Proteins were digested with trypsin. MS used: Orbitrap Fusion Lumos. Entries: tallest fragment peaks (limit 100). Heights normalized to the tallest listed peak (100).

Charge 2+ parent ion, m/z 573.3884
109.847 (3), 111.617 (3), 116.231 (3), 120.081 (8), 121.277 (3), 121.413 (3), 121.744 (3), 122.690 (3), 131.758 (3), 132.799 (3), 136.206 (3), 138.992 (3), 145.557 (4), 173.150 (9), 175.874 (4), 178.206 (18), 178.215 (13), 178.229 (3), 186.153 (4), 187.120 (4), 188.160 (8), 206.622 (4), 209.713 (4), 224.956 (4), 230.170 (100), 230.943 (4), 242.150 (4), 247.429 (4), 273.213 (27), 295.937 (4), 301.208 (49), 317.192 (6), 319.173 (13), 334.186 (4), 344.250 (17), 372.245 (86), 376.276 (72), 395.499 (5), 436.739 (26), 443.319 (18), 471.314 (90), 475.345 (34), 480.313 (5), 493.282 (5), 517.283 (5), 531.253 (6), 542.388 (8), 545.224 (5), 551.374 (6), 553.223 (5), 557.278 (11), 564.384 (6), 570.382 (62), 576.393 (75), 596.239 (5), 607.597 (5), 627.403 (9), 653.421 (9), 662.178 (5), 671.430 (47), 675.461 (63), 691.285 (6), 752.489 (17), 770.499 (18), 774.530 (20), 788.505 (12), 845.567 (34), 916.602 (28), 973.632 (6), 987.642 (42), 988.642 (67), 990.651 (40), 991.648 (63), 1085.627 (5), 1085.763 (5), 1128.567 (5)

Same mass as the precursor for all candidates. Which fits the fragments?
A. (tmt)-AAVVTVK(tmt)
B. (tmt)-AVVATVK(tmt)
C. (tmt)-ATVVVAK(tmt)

Final answer: A, (tmt)-AAVVTVK(tmt).

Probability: 99%
Assigned peaks: 230.17 is intact tag, 471.31 is b3, 372.25 is b2, 576.39 is y3, 376.28 is y1, 675.46 is y4, 570.38 is b4, 301.21 is b1, 671.43 is b5, 845.57 is y6, 475.35 is y2, 273.21 is a1, 774.53 is y5, 770.50 is b6, 443.32 is a3, 752.49 is b6-H2O, 344.25 is a2, 653.42 is b5-H2O, 542.39 is a4, 564.38 is precursor-H2O 2+